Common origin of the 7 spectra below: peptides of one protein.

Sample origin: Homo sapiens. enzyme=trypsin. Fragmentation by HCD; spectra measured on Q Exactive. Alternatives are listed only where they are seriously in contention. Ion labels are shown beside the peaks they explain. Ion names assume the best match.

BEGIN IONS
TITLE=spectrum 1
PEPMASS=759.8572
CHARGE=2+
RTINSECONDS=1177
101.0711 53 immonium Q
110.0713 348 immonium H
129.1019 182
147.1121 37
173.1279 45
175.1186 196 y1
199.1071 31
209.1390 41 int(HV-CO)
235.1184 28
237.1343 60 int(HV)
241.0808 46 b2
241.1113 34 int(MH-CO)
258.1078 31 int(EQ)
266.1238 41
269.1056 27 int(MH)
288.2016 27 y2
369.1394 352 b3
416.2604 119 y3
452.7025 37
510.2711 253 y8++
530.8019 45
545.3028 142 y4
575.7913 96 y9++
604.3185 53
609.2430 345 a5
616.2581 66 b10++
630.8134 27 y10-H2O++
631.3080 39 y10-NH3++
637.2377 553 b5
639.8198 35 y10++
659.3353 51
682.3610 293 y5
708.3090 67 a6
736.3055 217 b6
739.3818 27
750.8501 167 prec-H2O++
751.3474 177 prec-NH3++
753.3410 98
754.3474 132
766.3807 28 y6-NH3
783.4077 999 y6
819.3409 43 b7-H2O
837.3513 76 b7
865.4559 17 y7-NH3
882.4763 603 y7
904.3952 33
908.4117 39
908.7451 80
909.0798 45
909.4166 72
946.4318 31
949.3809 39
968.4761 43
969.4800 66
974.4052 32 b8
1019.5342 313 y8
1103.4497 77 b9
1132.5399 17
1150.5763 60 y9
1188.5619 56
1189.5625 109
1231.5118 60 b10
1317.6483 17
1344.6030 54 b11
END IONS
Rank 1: (-17.03)-QEQMHVTHEQIR [99%]

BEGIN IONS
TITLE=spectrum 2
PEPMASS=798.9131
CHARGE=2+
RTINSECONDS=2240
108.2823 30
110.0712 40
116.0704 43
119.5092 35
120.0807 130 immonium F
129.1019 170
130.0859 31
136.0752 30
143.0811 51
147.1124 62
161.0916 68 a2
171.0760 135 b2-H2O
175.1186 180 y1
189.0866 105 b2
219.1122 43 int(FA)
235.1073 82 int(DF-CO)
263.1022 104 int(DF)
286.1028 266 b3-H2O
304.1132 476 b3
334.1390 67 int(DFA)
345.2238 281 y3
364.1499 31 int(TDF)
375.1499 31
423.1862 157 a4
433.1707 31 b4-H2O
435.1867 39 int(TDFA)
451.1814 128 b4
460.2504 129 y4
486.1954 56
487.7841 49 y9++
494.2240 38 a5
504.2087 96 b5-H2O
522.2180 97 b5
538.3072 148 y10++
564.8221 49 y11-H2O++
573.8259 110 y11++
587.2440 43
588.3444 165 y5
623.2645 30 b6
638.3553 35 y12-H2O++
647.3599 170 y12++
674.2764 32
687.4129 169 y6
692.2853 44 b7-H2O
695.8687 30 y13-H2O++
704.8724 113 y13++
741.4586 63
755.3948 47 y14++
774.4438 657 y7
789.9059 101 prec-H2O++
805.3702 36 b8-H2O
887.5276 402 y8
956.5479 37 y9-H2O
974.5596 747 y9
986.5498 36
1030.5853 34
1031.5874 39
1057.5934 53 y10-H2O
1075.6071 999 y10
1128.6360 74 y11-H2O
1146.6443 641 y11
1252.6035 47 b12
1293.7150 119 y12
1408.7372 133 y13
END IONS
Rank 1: STDFATSLSVKDAVR [99%]

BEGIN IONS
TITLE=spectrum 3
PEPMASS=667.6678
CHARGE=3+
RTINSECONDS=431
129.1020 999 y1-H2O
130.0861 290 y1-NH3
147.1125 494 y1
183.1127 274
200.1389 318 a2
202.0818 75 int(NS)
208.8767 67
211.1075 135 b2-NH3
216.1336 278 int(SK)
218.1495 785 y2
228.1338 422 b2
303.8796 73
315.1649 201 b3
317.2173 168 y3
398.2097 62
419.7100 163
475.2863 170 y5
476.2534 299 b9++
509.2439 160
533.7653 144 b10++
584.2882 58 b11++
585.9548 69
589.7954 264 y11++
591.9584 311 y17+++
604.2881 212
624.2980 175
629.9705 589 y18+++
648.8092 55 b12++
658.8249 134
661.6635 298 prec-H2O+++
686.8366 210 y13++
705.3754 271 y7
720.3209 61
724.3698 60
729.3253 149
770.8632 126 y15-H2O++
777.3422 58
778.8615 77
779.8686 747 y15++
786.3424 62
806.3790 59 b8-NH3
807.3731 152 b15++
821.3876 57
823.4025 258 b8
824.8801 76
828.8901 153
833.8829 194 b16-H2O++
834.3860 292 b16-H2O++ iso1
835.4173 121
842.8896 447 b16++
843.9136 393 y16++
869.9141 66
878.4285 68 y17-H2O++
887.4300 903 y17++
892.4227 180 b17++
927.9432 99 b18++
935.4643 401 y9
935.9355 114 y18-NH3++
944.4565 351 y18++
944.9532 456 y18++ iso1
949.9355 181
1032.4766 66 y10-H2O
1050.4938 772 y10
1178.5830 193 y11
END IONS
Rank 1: INSKGEGHKDTETESAVAK [99%]

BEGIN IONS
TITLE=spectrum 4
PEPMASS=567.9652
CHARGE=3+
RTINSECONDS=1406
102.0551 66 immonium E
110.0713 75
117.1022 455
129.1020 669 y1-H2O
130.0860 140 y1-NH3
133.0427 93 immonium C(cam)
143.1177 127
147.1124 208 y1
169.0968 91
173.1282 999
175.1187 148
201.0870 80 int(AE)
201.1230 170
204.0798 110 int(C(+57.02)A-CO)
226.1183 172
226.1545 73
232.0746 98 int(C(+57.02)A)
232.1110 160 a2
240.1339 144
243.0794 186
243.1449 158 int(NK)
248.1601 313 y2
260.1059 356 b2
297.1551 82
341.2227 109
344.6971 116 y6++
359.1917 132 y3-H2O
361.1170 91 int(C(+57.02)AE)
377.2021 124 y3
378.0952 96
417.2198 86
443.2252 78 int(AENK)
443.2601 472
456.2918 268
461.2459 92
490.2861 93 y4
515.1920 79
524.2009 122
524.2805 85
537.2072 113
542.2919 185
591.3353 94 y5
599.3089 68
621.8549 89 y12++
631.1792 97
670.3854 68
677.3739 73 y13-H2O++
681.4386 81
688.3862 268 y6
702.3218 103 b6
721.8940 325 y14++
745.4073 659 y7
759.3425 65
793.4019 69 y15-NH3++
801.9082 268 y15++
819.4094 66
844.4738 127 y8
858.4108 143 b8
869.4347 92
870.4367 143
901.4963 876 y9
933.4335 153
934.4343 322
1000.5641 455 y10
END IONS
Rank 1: VC(+57.02)AENKVGVGPTIETK [99%]

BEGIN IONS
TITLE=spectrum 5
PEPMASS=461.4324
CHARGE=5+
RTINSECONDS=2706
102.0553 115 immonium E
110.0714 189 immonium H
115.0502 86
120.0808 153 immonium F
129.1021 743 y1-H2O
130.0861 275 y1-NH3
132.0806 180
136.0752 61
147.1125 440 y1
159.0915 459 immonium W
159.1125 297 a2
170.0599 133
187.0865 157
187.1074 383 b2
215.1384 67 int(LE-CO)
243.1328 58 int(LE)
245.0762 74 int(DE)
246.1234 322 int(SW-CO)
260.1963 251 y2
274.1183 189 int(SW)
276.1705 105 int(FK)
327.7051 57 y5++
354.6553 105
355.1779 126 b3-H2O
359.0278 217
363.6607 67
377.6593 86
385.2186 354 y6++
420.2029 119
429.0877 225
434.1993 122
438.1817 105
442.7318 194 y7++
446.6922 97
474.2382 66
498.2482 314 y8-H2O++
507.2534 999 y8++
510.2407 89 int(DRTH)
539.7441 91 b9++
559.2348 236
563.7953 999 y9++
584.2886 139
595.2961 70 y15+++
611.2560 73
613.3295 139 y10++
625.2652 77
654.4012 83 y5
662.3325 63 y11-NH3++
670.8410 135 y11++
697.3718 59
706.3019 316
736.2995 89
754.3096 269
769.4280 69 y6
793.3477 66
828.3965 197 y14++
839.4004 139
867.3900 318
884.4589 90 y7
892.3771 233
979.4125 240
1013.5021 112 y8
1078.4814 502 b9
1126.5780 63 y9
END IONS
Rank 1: VSWFKDEADVLEDDRTHIK [99%]

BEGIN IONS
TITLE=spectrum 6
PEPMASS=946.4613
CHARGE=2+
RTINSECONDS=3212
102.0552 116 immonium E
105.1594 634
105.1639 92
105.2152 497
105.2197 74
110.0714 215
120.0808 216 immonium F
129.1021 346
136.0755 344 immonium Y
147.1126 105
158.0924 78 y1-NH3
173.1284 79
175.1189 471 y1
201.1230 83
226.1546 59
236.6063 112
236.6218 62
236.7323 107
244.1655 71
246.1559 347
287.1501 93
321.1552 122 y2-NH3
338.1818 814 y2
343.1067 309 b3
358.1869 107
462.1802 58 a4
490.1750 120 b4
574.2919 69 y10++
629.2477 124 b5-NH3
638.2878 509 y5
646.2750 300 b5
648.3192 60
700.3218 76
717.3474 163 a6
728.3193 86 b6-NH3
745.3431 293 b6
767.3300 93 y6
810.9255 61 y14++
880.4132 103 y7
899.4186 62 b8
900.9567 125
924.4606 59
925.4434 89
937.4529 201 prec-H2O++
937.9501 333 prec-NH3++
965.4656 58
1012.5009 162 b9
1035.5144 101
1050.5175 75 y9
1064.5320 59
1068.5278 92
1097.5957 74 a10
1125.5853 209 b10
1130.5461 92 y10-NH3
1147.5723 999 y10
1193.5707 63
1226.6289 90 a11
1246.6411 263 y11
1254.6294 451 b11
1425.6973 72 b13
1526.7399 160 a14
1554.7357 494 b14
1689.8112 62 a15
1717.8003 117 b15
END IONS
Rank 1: (-17.03)-QC(+57.02)AFRVPGLIEGNEYR [99%]

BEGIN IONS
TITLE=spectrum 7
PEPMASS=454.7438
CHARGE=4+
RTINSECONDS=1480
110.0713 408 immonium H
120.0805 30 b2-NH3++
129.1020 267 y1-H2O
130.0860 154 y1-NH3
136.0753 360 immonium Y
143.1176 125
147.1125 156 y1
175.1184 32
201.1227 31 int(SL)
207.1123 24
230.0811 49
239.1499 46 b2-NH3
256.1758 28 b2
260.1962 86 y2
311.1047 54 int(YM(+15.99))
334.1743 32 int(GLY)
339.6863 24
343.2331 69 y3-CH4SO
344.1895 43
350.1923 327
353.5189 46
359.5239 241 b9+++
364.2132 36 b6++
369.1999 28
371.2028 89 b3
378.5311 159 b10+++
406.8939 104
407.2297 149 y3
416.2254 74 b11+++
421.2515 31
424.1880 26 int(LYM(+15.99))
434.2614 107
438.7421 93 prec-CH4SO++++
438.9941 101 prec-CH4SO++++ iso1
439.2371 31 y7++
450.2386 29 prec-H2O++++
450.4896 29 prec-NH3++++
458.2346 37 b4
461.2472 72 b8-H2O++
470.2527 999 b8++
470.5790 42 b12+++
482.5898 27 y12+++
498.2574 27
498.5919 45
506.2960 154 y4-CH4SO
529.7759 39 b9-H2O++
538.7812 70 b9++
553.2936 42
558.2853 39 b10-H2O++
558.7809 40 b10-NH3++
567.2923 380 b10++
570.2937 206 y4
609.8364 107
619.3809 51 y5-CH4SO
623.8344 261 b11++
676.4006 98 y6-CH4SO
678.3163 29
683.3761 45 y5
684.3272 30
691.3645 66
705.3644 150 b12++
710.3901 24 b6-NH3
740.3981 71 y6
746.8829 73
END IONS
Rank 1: VRDSLRPDHGLYM(+15.99)IK [99%]

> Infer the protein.
Titin (TTN, Q8WZ42).